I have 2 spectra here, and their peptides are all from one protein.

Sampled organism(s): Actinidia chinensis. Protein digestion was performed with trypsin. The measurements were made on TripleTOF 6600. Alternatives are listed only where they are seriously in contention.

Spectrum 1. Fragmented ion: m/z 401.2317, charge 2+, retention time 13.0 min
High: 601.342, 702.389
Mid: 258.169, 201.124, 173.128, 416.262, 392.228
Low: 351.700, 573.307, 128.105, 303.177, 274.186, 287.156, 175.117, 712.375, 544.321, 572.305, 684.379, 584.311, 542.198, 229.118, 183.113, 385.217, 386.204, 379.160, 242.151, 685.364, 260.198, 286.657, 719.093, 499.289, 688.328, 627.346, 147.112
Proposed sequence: VTGQIQR (99%)
Fragment matches:
y1	175.117
y2	303.177
y3	416.262
y4	544.321
y5	601.342
y6	702.389
y6++	351.700
b2	201.124
b4	386.204
b5	499.289
b6	627.346
y5-NH3	584.311
y6-H2O	684.379
y6-NH3	685.364
b2-H2O	183.113
a2	173.128
p-H2O++	392.228
int. QI	242.151

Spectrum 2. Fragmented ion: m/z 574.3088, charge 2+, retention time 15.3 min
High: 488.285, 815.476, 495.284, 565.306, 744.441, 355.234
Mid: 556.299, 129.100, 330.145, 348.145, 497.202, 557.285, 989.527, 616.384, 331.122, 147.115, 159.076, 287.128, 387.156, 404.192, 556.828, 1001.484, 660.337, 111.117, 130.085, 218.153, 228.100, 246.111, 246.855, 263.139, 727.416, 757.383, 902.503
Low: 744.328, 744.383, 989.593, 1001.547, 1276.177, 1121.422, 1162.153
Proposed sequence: GTSSAQKPPFK (99%)
Fragment matches:
y1	147.115
y4	488.285
y5	616.384
y6	744.441
y7	815.476
y8	902.503
y9	989.527
y9++	495.284
b2	159.076
b3	246.111
b7	660.337
b8	757.383
y1-H2O	129.100
y1-NH3	130.085
y6-NH3	727.416
b3-H2O	228.100
p-H2O++	565.306

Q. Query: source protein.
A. UDP-glucose 4,6-dehydratase (CEY00_Acc00026, A0A2R6QZ29).

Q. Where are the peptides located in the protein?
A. VTGQIQR (120-126), GTSSAQKPPFK (376-386).

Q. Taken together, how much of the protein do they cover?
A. Out of 672 residues, 18; that is 3%.